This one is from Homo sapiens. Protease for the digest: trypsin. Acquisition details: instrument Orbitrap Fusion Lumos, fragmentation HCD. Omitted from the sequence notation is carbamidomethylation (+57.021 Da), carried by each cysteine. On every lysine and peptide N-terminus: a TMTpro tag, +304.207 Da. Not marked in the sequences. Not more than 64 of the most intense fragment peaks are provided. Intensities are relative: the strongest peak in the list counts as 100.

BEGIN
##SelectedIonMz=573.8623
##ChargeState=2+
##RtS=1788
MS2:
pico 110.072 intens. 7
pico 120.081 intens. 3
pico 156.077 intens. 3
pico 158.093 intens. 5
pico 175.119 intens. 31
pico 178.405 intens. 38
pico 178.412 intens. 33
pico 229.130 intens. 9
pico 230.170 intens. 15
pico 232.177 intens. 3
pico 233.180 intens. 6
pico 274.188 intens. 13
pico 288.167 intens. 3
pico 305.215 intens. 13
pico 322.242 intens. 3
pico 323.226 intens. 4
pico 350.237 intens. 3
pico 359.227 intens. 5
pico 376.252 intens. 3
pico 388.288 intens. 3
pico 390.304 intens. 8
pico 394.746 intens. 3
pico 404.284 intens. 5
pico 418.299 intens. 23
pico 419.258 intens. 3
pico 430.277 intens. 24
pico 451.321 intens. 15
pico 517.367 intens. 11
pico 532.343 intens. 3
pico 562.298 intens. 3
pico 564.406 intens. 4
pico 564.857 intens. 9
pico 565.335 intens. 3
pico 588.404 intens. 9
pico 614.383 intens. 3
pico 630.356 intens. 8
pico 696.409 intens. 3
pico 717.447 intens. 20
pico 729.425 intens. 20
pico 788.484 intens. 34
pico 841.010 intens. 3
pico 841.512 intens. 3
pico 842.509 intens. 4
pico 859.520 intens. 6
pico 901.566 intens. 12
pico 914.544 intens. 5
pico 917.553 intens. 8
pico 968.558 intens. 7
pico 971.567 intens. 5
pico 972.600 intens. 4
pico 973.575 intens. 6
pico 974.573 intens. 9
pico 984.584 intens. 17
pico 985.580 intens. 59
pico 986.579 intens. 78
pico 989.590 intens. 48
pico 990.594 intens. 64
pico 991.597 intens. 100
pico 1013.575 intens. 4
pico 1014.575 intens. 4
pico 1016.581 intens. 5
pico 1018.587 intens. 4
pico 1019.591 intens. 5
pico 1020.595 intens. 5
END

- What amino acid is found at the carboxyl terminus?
  The residue is arginine (R).

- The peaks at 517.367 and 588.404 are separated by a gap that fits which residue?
  The separation is 71.037, consistent with alanine (A) at residue mass 71.037.

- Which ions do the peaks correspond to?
  y1 +R 175.12, y4 +AIA 430.28, y6 +AE 630.36, y7 +V 729.43, b1 +I 418.30, b2 +V 517.37, b3 +A 588.40, b4 +E 717.45, b5 +A 788.48, b6 +I 901.57, b7 +A 972.60, y1-NH3 158.09, y2-NH3 229.13, a1 390.30, parent-H2O^2 564.86, intact tag 305.22

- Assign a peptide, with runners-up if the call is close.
  IVAEAIAR (very strong, 99%)

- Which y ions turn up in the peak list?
  y1, y4, y6 and y7.

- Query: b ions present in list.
  b1, b2, b3, b4, b5, b6 and b7.

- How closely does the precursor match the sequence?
  With a calculated m/z of 573.8619, the error comes to +0.7 ppm.